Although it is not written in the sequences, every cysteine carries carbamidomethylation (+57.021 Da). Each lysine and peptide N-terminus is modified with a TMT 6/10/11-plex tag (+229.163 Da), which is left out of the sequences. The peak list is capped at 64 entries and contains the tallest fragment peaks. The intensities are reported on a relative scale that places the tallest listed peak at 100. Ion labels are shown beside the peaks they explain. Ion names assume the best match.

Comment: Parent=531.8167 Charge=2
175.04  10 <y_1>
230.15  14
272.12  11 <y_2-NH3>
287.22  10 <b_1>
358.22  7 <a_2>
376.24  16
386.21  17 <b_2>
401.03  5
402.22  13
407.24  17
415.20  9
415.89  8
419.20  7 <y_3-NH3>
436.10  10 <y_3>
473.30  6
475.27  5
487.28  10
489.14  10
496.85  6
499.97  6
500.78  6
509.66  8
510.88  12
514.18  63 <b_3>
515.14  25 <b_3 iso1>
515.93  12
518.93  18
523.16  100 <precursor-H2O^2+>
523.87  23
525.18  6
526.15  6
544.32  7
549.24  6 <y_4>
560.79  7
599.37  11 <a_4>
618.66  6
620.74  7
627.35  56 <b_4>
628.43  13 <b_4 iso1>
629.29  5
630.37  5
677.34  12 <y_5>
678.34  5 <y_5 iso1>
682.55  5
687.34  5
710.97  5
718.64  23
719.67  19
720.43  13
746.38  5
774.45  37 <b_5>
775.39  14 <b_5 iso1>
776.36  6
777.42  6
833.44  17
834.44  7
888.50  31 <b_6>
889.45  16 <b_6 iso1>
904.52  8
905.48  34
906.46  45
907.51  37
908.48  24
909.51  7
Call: GVQLFNR
Posterior probability: 0.99
Mods: only the fixed ones
Calculated mass: 1061.6185 Da
Backbone bonds with an ion: 6 of 6
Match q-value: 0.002
From protein: Synaptopodin (SYNPO, Q8N3V7)
Location: 170-176
Organism: Homo sapiens
Neutral mass: 1061.619 Da
Residues the ladder does not order: none

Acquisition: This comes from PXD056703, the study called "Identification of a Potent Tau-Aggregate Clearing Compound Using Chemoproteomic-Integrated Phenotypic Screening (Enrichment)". This sample is of Homo sapiens origin. Live SH-SY5Y cells treated with probe (5 µM) ± competitor (25 µM) 30 min; lysis, CuAAC click to biotin-azide, MeOH/CHCl3 precipitation, reduction/alkylation, streptavidin enrichment, on-bead trypsin digestion, TMT labelling, fractionation; Orbitrap Fusion Lumos. Experimental condition: strain: SH-SY5Y; material: cell lysate; extract: streptavidin enrichment of probe-labelled proteins. Protease: trypsin. The spectra come from Orbitrap Fusion Lumos, and fragmentation was by CID. The fragment scans are low resolution (about ±0.5 m/z).